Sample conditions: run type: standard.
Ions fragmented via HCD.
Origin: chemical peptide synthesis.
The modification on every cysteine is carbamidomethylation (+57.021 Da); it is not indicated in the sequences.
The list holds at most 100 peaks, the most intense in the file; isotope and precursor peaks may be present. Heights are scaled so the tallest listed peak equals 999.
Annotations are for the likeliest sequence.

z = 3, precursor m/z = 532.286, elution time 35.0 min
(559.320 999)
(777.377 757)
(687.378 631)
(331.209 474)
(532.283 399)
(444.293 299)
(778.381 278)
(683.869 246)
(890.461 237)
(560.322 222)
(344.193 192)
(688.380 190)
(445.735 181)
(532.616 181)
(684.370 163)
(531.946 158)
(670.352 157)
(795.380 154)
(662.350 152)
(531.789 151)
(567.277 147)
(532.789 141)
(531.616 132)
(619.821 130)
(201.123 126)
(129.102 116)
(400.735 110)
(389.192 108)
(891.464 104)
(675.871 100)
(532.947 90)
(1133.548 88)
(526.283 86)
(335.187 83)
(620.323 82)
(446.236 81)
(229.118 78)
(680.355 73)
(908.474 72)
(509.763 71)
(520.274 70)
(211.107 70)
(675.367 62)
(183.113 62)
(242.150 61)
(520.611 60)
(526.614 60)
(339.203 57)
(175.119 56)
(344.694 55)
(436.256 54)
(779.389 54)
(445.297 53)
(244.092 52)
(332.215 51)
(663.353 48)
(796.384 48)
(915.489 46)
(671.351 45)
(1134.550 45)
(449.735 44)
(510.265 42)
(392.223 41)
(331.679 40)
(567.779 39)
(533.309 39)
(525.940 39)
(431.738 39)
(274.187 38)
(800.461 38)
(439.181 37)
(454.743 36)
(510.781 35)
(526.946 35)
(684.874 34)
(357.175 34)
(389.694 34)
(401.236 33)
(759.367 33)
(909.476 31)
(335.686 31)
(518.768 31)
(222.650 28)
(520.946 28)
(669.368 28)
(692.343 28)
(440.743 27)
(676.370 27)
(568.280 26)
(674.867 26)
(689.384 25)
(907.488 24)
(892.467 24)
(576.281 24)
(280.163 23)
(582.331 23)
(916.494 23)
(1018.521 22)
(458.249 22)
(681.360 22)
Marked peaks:
559.320 y5+
777.377 b7-H2O+
687.378 y6+
331.209 y3+
532.283 parent+++
444.293 y4+
778.381 b7-H2O+ isotope
683.869 y12++
890.461 b8-H2O+
560.322 y5+ isotope
344.193 y6++
688.380 y6+ isotope
445.735 b8-H2O++
532.616 parent+++ isotope
684.370 y12++ isotope
670.352 y6-NH3+
662.350 b6-H2O+
567.277 b10-H2O++
619.821 y11++
201.123 a2+
400.735 y7++
389.192 b7-H2O++
891.464 b8-H2O+ isotope
532.947 parent+++ 2nd isotope
1133.548 b10-H2O+
526.283 parent-H2O+++
335.187 y6-H2O++
620.323 y11++ isotope
446.236 b8-H2O++ isotope
229.118 b2+
680.355 b6+
908.474 b8+
509.763 b9-H2O++
211.107 b2-H2O+
242.150 int LQ
526.614 parent-H2O+++ isotope
339.203 b3-H2O+
175.119 y1+
344.694 y6++ isotope
436.256 b4-H2O+
779.389 b7-H2O+ 2nd isotope
445.297 y4+ isotope
244.092 int QD
332.215 y3+ isotope
663.353 b6-H2O+ isotope
915.489 y8+
671.351 y6-NH3+ isotope
1134.550 b10-H2O+ isotope
449.735 y8-NH3++
510.265 b9-H2O++ isotope
392.223 y7-NH3++
331.679 b6-H2O++
567.779 b10-H2O++ isotope
274.187 y2+
800.461 y7+
439.181 int PPED
454.743 b8++
526.946 parent-H2O+++ 2nd isotope
684.874 y12++ 2nd isotope
357.175 int DLQ
389.694 b7-H2O++ isotope
401.236 y7++ isotope
909.476 b8+ isotope
335.686 y6-H2O++ isotope
518.768 b9++
222.650 y4++
669.368 y6-H2O+
568.280 b10-H2O++ 2nd isotope
674.867 y12-H2O++
689.384 y6+ 2nd isotope
892.467 b8-H2O+ 2nd isotope
576.281 b10++
280.163 y5++
916.494 y8+ isotope
1018.521 b9-H2O+
458.249 y8++
681.360 b6+ isotope
Assignment: EVKPPEDLQDLGVR [near certain]
PTMs: none | Molecular formula: C69H115N19O24 | Intensity explained: 85% | Bond coverage: 10 of 13 | Stretches of unproven order: E1-V2, P4-E6